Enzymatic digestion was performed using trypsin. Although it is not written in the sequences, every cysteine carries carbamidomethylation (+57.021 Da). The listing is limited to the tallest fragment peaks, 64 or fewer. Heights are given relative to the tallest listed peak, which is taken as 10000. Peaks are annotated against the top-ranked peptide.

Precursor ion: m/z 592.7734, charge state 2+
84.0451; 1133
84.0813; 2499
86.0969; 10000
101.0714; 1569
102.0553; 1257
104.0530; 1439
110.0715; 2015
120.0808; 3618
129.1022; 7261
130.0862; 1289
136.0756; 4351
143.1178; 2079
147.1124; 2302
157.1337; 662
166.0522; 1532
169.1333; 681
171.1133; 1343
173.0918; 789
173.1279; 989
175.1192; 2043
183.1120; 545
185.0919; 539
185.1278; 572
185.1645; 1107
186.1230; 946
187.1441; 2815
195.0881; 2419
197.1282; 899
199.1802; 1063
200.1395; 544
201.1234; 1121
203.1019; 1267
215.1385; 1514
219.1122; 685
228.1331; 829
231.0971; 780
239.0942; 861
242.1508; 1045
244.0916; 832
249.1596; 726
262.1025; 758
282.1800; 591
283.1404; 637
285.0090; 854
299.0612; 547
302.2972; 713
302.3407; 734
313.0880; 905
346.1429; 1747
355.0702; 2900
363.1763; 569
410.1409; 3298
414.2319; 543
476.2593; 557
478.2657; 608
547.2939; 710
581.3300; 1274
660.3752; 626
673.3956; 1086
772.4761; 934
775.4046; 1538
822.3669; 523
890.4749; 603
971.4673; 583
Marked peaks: 166.0522 (y1) | 313.0880 (y2) | 410.1409 (y3) | 822.3669 (y7) | 195.0881 (b2) | 363.1763 (b4) | 476.2593 (b5) | 547.2939 (b6) | 660.3752 (b7) | 775.4046 (b8) | 102.0553 (y1-CH4SO) | 346.1429 (y3-CH4SO) | 282.1800 (int PAL) | 581.3300 (int PALALD) | 86.0969 (immonium L/I) | 104.0530 (immonium M) | 110.0715 (immonium H)
Putative IDs:
1. GHPALALDPM[+15.9949]M[+15.9949]: 0.99
Modifications: oxidation on M10 and oxidation on M11
Formula: C50H81N13O16S2
Calculated mass: 1183.5366 Da
Mass error: -3.6 ppm
Intensity explained: 33%
Cleavages seen: 8 of 10
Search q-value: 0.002
Measured neutral mass: 1183.532 Da